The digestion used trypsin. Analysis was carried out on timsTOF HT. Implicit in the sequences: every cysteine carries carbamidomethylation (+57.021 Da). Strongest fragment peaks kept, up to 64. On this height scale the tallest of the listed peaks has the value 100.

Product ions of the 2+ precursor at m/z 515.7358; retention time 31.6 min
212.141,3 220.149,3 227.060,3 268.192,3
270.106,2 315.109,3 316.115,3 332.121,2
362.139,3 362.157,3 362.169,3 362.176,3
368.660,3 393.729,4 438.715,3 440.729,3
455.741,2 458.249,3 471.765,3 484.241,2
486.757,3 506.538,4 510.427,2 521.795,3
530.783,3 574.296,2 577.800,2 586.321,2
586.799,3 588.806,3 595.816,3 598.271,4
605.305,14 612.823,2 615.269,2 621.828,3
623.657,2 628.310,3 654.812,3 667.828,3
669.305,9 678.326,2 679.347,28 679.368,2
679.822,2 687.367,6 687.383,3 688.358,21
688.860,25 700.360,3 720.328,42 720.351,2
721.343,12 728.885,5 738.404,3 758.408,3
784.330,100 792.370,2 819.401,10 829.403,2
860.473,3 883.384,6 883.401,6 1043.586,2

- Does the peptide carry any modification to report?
  Yes, the peptide carries oxidation on M5.

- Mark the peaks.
  362.169 b3, 598.271 y4, 605.305 y5-CH4SO, 669.305 y5, 784.330 y6, 819.401 y7-CH4SO, 883.401 y7

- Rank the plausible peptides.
  FVDAM[+15.9949]FER
Posterior probability: 99%
Other contenders: -